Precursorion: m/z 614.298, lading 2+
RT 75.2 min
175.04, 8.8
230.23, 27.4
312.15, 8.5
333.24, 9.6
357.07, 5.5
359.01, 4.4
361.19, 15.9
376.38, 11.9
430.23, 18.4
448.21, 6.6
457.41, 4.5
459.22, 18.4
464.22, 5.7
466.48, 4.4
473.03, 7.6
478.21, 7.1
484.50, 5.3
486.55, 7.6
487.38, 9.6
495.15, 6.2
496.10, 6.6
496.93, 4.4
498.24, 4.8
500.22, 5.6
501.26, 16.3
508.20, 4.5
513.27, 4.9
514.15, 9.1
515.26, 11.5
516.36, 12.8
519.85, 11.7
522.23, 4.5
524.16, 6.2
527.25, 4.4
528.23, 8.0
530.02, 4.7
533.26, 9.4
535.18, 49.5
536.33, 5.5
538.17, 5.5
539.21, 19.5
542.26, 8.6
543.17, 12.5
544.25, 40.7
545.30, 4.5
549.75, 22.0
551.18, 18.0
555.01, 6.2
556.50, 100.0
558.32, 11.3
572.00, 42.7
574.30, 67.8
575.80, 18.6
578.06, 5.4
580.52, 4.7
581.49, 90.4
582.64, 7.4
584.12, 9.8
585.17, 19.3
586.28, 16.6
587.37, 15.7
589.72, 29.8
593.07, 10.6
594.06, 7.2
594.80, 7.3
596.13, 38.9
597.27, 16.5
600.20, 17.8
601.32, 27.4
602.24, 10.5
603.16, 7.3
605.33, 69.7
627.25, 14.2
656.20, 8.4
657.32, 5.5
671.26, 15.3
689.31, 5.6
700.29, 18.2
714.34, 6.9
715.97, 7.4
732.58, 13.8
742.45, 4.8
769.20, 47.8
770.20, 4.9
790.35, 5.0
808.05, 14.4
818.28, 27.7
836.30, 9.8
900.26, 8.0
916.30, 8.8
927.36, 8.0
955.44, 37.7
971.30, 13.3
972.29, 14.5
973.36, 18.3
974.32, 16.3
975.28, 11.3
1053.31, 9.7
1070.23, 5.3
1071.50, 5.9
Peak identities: 175.04 y1+ +R, 312.15 y2+ +H, 459.22 y3+ +F, 572.00 y4+ +L, 700.29 y5+ +Q, 361.19 b1+ +[TMT6plex]-M, 528.23 b2+ +S[Phospho], 656.20 b3+ +Q, 916.30 b5+ +LF, 1053.31 b6+ +H, 430.23 b2-H3PO4+, 558.32 b3-H3PO4+, 671.26 b4-H3PO4+, 818.28 b5-H3PO4+, 955.44 b6-H3PO4+, 333.24 a1+, 500.22 a2+, 769.20 b4+ or y6-H3PO4+, 605.33 p-H2O++
Suggested sequence: [TMT6plex]-MS[Phospho]QLFHR 99%
Molecular formula: C48[13C]4H84N14[15N]O15PS
Intensity explained: 25%
Protein match: E3 ubiquitin-protein ligase TRIP12 (TRIP12, Q14669)
Protein positions: 423-429
Organism: Homo sapiens
Neutral mass: 1226.581 Da

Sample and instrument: This one is from Homo sapiens. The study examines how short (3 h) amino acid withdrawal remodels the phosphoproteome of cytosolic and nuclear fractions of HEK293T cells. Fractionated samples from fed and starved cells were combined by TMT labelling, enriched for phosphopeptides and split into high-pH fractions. Sample conditions: strain: HEK293T; material: cells; extract: phosphopeptide enrichment (Fe-NTA); fraction: 1. enzyme=trypsin. The instrument was Orbitrap Fusion Lumos, and the fragmentation method was CID. Low-resolution MS/MS; allow 0.5 m/z on fragment masses.